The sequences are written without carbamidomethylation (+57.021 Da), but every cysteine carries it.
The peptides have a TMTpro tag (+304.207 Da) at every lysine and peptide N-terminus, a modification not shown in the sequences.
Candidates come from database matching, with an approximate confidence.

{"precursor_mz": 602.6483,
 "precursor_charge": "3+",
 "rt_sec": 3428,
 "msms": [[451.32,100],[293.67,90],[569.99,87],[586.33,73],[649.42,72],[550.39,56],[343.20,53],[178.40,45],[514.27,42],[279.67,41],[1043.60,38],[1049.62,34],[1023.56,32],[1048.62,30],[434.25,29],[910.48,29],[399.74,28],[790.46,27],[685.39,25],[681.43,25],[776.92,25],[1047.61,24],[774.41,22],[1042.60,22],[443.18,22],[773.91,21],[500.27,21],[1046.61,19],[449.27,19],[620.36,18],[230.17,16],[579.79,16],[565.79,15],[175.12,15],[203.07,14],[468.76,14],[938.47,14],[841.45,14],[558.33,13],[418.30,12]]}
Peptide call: GSHVLS(+79.97)CMVK (firm, 99%)
Chemical formula: C62[13C]14H131N16[15N]4O23PS2 | Calculated monoisotopic mass: 1804.9226 Da | Mass error: +0.3 ppm | Share of listed intensity explained: 56% | Bonds covered: 8 of 9 | From protein: Tyrosine-protein kinase BAZ1B (BAZ1B, Q9UIG0) | Location: 1422-1431 | Measured neutral mass: 1804.923 Da
Peak labels: 451.32 y1; 293.67 b3++; 569.99 precursor-H3PO4+++; 586.33 b3; 550.39 y2; 343.20 b4++; 514.27 b7-H3PO4++; 1023.56 y6-H3PO4; 434.25 b6-H3PO4++; 910.48 y5-H3PO4; 399.74 b5++; 685.39 b4; 681.43 y3; 449.27 b2; 579.79 b8-H3PO4++; 841.45 y4; 558.33 a3

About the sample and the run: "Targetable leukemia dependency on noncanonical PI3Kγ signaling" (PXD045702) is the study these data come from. Sample origin: Homo sapiens. The sample: extract: phosphopeptide enrichment (Fe-NTA). Proteins were proteolysed with trypsin. Setup: Orbitrap Fusion Lumos, HCD.